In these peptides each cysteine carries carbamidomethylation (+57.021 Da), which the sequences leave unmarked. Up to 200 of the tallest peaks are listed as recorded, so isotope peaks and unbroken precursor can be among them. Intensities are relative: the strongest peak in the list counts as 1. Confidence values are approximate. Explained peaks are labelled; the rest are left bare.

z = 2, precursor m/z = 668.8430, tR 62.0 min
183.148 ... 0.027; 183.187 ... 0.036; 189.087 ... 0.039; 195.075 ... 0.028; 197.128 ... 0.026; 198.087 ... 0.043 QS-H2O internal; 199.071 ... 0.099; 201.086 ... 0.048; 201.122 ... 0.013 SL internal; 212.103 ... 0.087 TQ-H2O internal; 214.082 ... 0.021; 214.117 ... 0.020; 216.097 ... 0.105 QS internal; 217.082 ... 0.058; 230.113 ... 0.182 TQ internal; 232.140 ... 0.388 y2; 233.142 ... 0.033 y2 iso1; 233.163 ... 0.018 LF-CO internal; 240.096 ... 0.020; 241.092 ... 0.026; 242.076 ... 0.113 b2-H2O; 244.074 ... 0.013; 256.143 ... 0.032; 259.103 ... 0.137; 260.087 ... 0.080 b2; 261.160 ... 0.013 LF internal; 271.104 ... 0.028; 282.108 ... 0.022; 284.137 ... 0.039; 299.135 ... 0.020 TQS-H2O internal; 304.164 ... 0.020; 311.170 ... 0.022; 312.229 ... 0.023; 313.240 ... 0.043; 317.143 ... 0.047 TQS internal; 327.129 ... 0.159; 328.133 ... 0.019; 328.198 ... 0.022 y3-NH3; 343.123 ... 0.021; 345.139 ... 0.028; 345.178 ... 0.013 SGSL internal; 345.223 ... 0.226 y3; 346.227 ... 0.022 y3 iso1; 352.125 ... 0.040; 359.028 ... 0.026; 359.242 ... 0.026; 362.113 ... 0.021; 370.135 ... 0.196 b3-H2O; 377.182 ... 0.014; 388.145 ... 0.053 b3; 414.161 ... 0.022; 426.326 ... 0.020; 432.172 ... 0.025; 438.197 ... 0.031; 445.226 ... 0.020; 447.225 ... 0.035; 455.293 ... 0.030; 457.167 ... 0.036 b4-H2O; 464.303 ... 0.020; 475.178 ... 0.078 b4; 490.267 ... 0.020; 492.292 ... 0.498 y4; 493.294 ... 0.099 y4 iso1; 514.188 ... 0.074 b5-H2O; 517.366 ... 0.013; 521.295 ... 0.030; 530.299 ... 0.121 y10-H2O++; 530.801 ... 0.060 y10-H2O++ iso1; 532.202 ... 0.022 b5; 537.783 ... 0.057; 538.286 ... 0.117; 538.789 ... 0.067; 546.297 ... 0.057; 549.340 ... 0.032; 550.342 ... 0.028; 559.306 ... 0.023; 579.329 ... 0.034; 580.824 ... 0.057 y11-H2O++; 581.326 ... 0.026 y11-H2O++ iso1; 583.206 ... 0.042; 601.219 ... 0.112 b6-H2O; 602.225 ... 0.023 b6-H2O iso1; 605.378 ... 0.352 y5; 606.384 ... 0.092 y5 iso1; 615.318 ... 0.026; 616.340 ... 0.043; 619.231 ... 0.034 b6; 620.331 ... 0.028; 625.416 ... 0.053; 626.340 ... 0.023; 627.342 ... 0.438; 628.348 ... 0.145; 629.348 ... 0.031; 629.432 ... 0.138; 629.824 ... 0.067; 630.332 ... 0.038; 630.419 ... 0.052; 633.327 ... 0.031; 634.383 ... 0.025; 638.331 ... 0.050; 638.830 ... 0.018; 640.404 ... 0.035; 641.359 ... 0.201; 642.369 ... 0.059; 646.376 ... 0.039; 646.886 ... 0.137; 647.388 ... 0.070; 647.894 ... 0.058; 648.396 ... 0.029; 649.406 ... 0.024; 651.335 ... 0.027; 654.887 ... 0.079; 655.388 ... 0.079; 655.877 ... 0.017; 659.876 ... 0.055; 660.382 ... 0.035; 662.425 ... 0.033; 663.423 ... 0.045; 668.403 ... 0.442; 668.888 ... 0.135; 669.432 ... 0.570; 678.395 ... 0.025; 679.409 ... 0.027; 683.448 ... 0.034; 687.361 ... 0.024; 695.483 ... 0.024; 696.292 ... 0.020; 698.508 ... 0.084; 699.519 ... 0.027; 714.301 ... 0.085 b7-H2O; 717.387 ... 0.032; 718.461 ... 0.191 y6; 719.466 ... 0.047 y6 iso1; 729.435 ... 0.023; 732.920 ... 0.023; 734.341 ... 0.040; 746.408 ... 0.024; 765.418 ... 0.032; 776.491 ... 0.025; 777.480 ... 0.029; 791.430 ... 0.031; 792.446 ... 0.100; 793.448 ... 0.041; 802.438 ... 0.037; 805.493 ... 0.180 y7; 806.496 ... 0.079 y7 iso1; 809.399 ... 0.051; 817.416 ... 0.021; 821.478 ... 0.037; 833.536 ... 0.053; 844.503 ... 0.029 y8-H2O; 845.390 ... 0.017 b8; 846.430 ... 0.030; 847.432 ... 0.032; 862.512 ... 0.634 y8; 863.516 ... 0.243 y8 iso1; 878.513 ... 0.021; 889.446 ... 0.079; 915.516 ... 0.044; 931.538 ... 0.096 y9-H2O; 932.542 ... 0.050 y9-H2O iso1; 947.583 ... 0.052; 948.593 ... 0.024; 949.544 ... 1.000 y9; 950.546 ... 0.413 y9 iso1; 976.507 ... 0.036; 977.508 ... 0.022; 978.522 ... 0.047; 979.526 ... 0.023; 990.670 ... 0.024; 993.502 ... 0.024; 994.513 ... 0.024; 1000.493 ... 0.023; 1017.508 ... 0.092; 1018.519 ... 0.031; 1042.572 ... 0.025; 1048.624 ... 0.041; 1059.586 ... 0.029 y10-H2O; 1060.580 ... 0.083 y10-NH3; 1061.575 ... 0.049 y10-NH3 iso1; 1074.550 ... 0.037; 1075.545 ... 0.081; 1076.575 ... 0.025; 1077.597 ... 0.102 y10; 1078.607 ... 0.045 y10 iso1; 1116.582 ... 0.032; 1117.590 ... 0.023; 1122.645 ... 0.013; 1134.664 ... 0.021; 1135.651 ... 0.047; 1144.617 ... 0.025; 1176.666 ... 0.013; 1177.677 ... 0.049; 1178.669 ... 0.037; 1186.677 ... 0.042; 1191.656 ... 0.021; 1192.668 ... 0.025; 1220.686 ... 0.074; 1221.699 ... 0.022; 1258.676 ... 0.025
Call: [+43.0058]-DTQSGSLLFIGR
Certainty: secure
Modifications: carbamylation on the N-terminus; Formula: C57H93N17O20; Theoretical neutral mass: 1335.6783 Da; Explained intensity: 47%; Cleavages seen: 9 of 11; Source protein: Serpin H1 (SERPINH1, P50454); Species: Homo sapiens; Stretches of unproven order: D1-T2, G11-R12

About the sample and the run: This one is from Homo sapiens. Experimental condition: strain: BT-474; material: cultured breast cancer cells; extract: full proteome, hydrophilic strong anion exchange fractionation; fraction: 6. The digesting enzyme was trypsin. Which fragmentation method? HCD.